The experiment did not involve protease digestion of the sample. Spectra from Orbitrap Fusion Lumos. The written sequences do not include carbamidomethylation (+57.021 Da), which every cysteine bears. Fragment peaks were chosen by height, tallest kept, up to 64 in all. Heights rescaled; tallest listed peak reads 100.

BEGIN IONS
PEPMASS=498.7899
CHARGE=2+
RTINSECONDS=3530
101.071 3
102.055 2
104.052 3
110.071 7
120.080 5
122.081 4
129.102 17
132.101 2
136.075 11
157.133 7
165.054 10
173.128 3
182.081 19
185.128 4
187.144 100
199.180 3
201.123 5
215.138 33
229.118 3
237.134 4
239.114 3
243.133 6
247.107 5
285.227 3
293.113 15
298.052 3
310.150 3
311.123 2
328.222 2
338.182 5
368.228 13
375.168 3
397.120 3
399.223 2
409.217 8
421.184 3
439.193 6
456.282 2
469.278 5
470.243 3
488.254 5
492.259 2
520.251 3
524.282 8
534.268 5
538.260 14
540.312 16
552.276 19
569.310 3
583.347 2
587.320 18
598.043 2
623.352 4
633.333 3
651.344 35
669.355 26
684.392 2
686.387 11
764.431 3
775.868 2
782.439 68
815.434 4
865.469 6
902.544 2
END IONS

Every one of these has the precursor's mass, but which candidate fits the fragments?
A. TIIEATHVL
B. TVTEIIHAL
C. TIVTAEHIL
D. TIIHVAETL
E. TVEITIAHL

Final answer: A, TIIEATHVL. Compare the matched b and y ions: 9 for A, 3 for B, 4 for C, 7 for D and 3 for E.

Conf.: 99%
Ions assigned:
132.101: y1
368.228: y3
469.278: y4
540.312: y5
669.355: y6
782.439: y7
215.138: b2
328.222: b3
865.469: b8
651.344: y6-H2O
764.431: y7-H2O
187.144: a2
237.134: internal HV
239.114: internal TH
243.133: internal IE
310.150: internal ATH
338.182: internal THV
409.217: internal ATHV
439.193: internal EATH
102.055: Imm-E
110.071: Imm-H